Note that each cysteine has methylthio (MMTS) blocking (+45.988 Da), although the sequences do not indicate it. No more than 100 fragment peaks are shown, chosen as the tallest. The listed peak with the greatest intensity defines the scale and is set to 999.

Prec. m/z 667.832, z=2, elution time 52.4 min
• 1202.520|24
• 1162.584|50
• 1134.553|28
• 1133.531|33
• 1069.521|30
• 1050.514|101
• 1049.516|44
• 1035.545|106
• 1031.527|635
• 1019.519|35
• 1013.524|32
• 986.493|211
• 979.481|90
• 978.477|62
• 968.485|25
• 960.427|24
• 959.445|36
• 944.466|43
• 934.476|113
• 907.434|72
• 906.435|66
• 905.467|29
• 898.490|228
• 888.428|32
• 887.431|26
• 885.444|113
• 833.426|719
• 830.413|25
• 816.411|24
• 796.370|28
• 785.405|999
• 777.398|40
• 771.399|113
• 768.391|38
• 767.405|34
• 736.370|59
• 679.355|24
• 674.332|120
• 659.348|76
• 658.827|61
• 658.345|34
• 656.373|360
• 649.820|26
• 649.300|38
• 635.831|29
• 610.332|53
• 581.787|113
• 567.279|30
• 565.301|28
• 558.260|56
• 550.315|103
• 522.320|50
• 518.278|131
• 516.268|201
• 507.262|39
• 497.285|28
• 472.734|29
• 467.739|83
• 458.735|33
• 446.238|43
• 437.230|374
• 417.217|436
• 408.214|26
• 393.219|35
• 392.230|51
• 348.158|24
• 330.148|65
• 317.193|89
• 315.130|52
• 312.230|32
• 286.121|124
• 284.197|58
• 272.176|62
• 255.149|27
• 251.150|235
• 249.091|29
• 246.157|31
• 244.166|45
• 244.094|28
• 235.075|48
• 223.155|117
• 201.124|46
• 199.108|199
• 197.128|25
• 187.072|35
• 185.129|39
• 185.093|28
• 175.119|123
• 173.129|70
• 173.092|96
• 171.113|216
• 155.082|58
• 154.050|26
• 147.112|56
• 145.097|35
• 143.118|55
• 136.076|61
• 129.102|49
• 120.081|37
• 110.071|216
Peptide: ATMPTPGNTAAFR, high
Modified residues: none | Molecular formula: C57H91N17O18S | Monoisotopic mass: 1333.6449 Da
Identified fragments:
m/z 175.12: y1
m/z 393.22: y3
m/z 565.30: y5
m/z 679.36: y6
m/z 736.37: y7
m/z 833.43: y8
m/z 417.22: y8 2+
m/z 934.48: y9
m/z 467.74: y9 2+
m/z 1031.53: y10
m/z 516.27: y10 2+
m/z 581.79: y11 2+
m/z 173.09: b2
m/z 816.41: y8-NH3
m/z 408.21: y8-H2O 2+
m/z 458.74: y9-H2O 2+
m/z 1013.52: y10-H2O
m/z 507.26: y10-H2O 2+
m/z 155.08: b2-H2O
m/z 286.12: b3-H2O
m/z 145.10: a2
m/z 658.83: prec-H2O 2+
m/z 330.15: internal TMP
m/z 120.08: immonium F

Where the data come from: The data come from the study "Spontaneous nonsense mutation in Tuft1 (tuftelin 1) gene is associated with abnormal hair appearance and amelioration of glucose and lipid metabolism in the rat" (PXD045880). The biological source of the sample is Rattus norvegicus. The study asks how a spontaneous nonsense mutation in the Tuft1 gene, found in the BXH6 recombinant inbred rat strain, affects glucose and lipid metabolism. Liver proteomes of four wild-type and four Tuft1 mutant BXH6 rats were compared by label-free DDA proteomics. Recorded for this sample: strain: BXH6 recombinant inbred; material: liver; genotype: Tuft1 nonsense mutant. Proteolysis was carried out with trypsin. MS instrument: Orbitrap Exploris 480 | fragmentation: HCD.